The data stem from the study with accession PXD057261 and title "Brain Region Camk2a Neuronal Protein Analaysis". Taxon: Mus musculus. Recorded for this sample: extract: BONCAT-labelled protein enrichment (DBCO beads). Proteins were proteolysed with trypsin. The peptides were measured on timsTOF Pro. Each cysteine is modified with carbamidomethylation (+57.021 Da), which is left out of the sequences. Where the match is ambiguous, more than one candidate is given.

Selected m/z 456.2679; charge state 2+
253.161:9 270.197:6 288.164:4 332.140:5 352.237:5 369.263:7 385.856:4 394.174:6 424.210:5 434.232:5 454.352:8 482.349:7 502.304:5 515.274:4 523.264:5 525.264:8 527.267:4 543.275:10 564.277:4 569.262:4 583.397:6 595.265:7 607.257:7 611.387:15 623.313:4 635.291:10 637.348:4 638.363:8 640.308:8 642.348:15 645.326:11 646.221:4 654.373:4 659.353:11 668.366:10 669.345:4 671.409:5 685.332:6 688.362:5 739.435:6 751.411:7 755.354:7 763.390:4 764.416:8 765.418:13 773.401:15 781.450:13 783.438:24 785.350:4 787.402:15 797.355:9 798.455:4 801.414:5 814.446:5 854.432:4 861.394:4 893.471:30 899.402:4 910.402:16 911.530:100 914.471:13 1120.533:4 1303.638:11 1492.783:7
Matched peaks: y5 at 543.275; y6 +V at 642.348; y7 +R at 798.455; b2 +LR at 270.197; b3 +V at 369.263; b4 +L at 482.349; b5 +E at 611.387; b7 +D(-18.01)G at 765.418; y5-H2O at 525.264; b2-NH3 at 253.161; b3-NH3 at 352.237; a4 at 454.352; a5 at 583.397; p at 911.530
Interpretation: LRVLED(-18.01)GK (60%)
Precursor neutral mass: 910.521 Da